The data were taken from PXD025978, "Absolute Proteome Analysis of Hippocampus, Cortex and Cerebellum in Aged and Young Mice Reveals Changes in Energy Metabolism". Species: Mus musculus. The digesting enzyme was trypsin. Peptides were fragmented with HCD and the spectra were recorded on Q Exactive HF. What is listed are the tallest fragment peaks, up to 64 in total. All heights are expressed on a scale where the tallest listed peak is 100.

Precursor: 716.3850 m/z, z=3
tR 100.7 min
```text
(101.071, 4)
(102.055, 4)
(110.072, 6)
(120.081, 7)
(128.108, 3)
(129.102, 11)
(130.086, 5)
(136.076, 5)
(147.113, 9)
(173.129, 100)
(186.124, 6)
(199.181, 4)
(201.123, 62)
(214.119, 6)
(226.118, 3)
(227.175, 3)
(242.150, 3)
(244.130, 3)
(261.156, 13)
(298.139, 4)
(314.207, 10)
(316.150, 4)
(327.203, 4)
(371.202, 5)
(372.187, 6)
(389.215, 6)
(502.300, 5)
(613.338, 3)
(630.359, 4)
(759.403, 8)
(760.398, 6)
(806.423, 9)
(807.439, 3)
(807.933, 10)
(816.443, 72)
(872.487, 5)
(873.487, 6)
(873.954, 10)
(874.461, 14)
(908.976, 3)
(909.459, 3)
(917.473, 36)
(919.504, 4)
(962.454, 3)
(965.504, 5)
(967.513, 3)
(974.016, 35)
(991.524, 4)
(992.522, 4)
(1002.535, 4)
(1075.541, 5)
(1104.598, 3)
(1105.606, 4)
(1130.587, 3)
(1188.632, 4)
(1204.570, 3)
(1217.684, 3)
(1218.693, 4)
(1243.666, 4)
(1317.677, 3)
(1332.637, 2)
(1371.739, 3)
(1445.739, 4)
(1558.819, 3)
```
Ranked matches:
- SLLSDPTYRELIEQLQNK	99%
Molecular formula: C94H155N25O32
Precursor error: +2.9 ppm
Share of listed intensity explained: 80%
Bonds covered: 11 of 17
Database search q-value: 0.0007
Species: Mus musculus
What each peak is: 101.071 -> imm Q; 102.055 -> imm E; 129.102 -> y1-H2O; 130.086 -> y1-NH3; 136.076 -> imm Y; 147.113 -> y1; 173.129 -> a2; 199.181 -> int(LL-CO); 201.123 -> b2; 227.175 -> int(LL); 242.150 -> int(QL); 244.130 -> y2-NH3; 261.156 -> y2; 298.139 -> int(LSD-H2O); 314.207 -> b3; 316.150 -> int(LSD); 371.202 -> y6-H2O^2; 372.187 -> y3-NH3; 389.215 -> y3; 502.300 -> y4; 613.338 -> y5-NH3; 630.359 -> y5; 759.403 -> y6; 760.398 -> int(PTYREL); 807.439 -> y13-H2O^2; 807.933 -> y13-NH3^2; 816.443 -> y13^2; 872.487 -> y7; 873.487 -> y7 13C; 873.954 -> y14^2; 874.461 -> y14^2 13C; 917.473 -> y15^2; 965.504 -> y16-NH3^2; 974.016 -> y16^2